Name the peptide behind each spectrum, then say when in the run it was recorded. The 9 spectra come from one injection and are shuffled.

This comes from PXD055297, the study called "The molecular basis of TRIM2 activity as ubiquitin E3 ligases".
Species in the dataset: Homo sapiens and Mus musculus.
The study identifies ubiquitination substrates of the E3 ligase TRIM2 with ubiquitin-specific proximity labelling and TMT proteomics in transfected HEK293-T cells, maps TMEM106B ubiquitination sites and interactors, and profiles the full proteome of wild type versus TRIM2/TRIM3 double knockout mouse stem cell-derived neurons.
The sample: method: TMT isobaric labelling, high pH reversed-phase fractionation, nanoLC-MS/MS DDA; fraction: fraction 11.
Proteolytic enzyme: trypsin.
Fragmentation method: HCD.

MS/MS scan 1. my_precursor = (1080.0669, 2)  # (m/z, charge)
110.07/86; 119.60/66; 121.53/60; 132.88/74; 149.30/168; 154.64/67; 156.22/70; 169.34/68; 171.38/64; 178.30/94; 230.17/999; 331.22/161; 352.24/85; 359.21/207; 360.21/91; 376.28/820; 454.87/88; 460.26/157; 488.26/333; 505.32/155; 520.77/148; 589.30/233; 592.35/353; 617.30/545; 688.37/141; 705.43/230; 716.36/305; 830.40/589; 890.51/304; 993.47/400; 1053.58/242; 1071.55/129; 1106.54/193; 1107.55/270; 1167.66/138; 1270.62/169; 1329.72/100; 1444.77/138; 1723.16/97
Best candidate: [+229.1629]-EEEVNYLYGQLSEK[+229.1629]
P(correct): 99%
Not ruled out: none found
Labelled peaks: 376.28 is y1 +K[+229.1629], 505.32 is y2 +E, 592.35 is y3 +S, 705.43 is y4 +L, 890.51 is y6 +GQ, 1053.58 is y7 +Y, 1329.72 is y9 +YL, 359.21 is b1 +[+229.1629]-E, 488.26 is b2 +E, 617.30 is b3 +E, 716.36 is b4 +V, 830.40 is b5 +N, 993.47 is b6 +Y, 1106.54 is b7 +L, 331.22 is a1, 460.26 is a2, 589.30 is a3, 688.37 is a4, 1071.55 is parent-NH3++, 230.17 is whole tag
RT (min): 76.7

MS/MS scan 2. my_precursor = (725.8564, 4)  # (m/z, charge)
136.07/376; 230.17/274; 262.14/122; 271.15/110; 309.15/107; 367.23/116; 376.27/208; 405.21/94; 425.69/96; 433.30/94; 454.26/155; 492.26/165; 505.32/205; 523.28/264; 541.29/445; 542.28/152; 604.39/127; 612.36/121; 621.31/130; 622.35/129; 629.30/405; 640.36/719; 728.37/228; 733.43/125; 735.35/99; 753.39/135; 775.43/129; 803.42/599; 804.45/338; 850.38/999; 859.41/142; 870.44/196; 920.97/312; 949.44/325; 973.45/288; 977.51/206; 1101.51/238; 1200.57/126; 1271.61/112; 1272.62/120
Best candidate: [+229.1629]-HSSVYPTQEELEAVQNMVSHTER
P(correct): 99%
Not ruled out: none found
Labelled peaks: 405.21 is y3 +TER, 629.30 is y5 +SH, 728.37 is y6 +V, 859.41 is y7 +M, 973.45 is y8 +N, 1101.51 is y9 +Q, 1200.57 is y10 +V, 1271.61 is y11 +A, 367.23 is b1 +[+229.1629]-H, 454.26 is b2 +S, 541.29 is b3 +S, 271.15 is b3++, 640.36 is b4 +V, 803.42 is b5 +Y, 523.28 is b3-H2O, 262.14 is b3-H2O++, 622.35 is b4-H2O, 492.26 is b7-H2O++, 621.31 is b9-NH3++, 612.36 is a4, 775.43 is a5, 136.07 is immonium Y, 230.17 is whole tag
RT (min): 76.4

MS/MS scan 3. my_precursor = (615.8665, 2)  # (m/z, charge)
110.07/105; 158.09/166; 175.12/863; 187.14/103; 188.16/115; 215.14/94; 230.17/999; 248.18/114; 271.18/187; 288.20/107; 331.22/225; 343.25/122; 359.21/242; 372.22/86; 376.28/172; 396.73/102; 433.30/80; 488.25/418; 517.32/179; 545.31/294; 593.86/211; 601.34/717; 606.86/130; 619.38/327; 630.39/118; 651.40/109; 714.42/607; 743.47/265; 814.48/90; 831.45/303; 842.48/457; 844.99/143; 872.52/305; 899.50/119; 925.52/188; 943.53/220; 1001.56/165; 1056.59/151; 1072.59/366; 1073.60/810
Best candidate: [+229.1629]-EELLQTLR
P(correct): 99%
Not ruled out: none found
Labelled peaks: 175.12 is y1 +R, 288.20 is y2 +L, 630.39 is y5 +LQT, 743.47 is y6 +L, 872.52 is y7 +E, 359.21 is b1 +[+229.1629]-E, 488.25 is b2 +E, 601.34 is b3 +L, 714.42 is b4 +L, 842.48 is b5 +Q, 943.53 is b6 +T, 158.09 is y1-NH3, 271.18 is y2-NH3, 372.22 is y3-NH3, 925.52 is b6-H2O, 331.22 is a1, 814.48 is a5, 606.86 is parent-H2O++, 187.14 is int(TL-CO), 215.14 is int(TL), 230.17 is whole tag
RT (min): 61.2

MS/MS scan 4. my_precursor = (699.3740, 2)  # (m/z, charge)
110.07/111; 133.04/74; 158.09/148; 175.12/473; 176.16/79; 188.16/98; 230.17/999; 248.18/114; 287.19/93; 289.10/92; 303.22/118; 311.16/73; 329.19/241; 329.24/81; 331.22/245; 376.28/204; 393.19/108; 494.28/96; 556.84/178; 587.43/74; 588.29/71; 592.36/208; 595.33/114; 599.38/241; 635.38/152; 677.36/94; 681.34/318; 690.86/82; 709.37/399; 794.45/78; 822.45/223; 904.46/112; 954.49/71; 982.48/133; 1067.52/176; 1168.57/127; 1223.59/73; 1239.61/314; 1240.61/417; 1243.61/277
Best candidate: [+229.1629]-TYTNLC[+57.0215]QLR
P(correct): 99%
Not ruled out: none found
Labelled peaks: 175.12 is y1 +R, 904.46 is y7, 1067.52 is y8 +Y, 331.22 is b1 +[+229.1629]-T, 494.28 is b2 +Y, 595.33 is b3 +T, 709.37 is b4 +N, 822.45 is b5 +L, 982.48 is b6 +C[+57.0215], 158.09 is y1-NH3, 303.22 is a1, 794.45 is a5, 954.49 is a6, 690.86 is parent-NH3++, 133.04 is immonium C(cam), 230.17 is whole tag
RT (min): 47.3

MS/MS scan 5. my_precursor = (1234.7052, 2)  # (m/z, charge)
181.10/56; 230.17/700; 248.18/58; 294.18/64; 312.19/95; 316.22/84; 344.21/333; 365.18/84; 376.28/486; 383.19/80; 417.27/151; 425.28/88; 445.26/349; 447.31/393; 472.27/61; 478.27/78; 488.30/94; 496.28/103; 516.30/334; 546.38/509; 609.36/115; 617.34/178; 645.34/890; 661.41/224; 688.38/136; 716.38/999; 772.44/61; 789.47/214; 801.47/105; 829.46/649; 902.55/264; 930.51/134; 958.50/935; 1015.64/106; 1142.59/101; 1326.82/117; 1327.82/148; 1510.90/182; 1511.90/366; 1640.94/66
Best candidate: [+229.1629]-NTAEALEPSPTLILQDVAK[+229.1629]
P(correct): 99%
Not ruled out: none found
Labelled peaks: 376.28 is y1 +K[+229.1629], 447.31 is y2 +A, 546.38 is y3 +V, 661.41 is y4 +D, 789.47 is y5 +Q, 902.55 is y6 +L, 1015.64 is y7 +I, 1326.82 is y10 +PTL, 1510.90 is y12 +PS, 344.21 is b1 +[+229.1629]-N, 445.26 is b2 +T, 516.30 is b3 +A, 645.34 is b4 +E, 716.38 is b5 +A, 829.46 is b6 +L, 958.50 is b7 +E, 1142.59 is b9 +PS, 772.44 is y5-NH3, 316.22 is a1, 417.27 is a2, 488.30 is a3, 617.34 is a4, 688.38 is a5, 801.47 is a6, 930.51 is a7, 294.18 is int(PTL-H2O), 312.19 is int(PTL), 383.19 is int(PSPT), 425.28 is int(PTLI), 496.28 is int(PSPTL), 609.36 is int(PSPTLI), 230.17 is whole tag, 1327.82 is y10 isotope
RT (min): 86.3

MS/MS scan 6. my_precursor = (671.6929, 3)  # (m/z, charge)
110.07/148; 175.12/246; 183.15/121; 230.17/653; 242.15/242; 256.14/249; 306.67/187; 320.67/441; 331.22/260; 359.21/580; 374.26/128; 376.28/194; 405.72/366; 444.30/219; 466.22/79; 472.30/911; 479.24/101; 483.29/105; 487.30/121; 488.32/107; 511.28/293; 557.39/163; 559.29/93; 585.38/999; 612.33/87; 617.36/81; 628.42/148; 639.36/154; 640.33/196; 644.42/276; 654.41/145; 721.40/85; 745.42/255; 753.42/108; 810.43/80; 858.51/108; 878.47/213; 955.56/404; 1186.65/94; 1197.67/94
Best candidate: [+229.1629]-SGHELGM[+15.9949]TPLQELSLR
P(correct): 99%
Not ruled out: none found
Labelled peaks: 175.12 is y1 +R, 488.32 is y4 +LSL, 617.36 is y5 +E, 745.42 is y6 +Q, 858.51 is y7 +L, 955.56 is y8 +P, 511.28 is b3 +[+229.1629]-SGH, 256.14 is b3++, 640.33 is b4 +E, 320.67 is b4++, 753.42 is b5 +L, 810.43 is b6 +G, 405.72 is b6++, 479.24 is b7++ +M[+15.9949], 483.29 is a3, 612.33 is a4, 110.07 is immonium H, 230.17 is whole tag
RT (min): 62.4

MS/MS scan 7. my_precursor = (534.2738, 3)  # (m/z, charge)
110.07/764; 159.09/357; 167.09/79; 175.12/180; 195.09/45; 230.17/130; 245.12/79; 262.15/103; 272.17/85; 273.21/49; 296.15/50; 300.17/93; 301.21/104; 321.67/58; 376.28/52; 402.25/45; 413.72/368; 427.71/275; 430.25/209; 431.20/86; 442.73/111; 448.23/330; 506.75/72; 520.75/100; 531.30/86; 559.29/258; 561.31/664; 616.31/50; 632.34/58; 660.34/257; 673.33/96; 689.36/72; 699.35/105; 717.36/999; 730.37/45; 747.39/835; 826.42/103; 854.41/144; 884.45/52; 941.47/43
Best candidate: [+229.1629]-AEETGHWLWSR
P(correct): 99%
Not ruled out: none found
Labelled peaks: 175.12 is y1 +R, 262.15 is y2 +S, 448.23 is y3 +W, 561.31 is y4 +L, 747.39 is y5 +W, 884.45 is y6 +H, 442.73 is y6++, 941.47 is y7 +G, 301.21 is b1 +[+229.1629]-A, 430.25 is b2 +E, 559.29 is b3 +E, 660.34 is b4 +T, 717.36 is b5 +G, 854.41 is b6 +H, 427.71 is b6++, 520.75 is b7++ +W, 245.12 is y2-NH3, 431.20 is y3-NH3, 730.37 is y5-NH3, 699.35 is b5-H2O, 273.21 is a1, 402.25 is a2, 531.30 is a3, 632.34 is a4, 689.36 is a5, 826.42 is a6, 167.09 is int(GH-CO), 195.09 is int(GH), 272.17 is int(WL-CO), 300.17 is int(WL), 110.07 is immonium H, 159.09 is immonium W, 230.17 is whole tag
RT (min): 54.4

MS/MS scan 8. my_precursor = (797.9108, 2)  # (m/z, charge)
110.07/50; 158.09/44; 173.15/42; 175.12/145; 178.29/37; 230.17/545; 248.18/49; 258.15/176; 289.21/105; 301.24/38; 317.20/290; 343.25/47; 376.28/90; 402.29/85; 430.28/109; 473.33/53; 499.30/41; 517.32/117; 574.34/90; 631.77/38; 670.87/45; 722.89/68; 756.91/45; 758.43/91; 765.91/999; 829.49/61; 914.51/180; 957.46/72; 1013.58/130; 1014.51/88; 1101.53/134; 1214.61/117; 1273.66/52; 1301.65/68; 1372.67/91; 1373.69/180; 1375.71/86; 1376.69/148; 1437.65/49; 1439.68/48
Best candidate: [+229.1629]-SISGPSVGVMEM[+15.9949]R
P(correct): 85%
Not ruled out: [+229.1629]-SISGPSVGVM[+15.9949]EMR (prob. 15%)
Labelled peaks (top candidate): 175.12 is y1 +R, 317.20 is b1 +[+229.1629]-S, 430.28 is b2 +I, 517.32 is b3 +S, 574.34 is b4 +G, 758.43 is b6 +PS, 914.51 is b8 +VG, 1013.58 is b9 +V, 1273.66 is b11 +ME, 158.09 is y1-NH3, 258.15 is y2-CH4SO, 499.30 is b3-H2O, 289.21 is a1, 402.29 is a2, 765.91 is parent-CH4SO++, 230.17 is whole tag
RT (min): 48.8

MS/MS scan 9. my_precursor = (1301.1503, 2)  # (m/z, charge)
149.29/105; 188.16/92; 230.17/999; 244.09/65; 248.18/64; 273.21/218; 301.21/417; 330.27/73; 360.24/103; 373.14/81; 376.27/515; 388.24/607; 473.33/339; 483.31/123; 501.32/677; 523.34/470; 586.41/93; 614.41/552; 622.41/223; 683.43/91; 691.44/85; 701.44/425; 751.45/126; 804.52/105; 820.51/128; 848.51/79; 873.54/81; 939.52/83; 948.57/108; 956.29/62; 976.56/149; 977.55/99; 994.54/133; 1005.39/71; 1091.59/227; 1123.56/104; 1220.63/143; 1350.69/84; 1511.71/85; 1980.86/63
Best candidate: [+229.1629]-ASLLSFQDEEEENEEVFK[+229.1629]
P(correct): 99%
Not ruled out: none found
Labelled peaks: 376.27 is y1 +K[+229.1629], 523.34 is y2 +F, 622.41 is y3 +V, 751.45 is y4 +E, 994.54 is y6 +NE, 301.21 is b1 +[+229.1629]-A, 388.24 is b2 +S, 501.32 is b3 +L, 614.41 is b4 +L, 701.44 is b5 +S, 848.51 is b6 +F, 976.56 is b7 +Q, 1091.59 is b8 +D, 1220.63 is b9 +E, 483.31 is b3-H2O, 683.43 is b5-H2O, 273.21 is a1, 360.24 is a2, 473.33 is a3, 586.41 is a4, 820.51 is a6, 948.57 is a7, 244.09 is int(QD), 373.14 is int(QDE), 230.17 is whole tag
RT (min): 84.2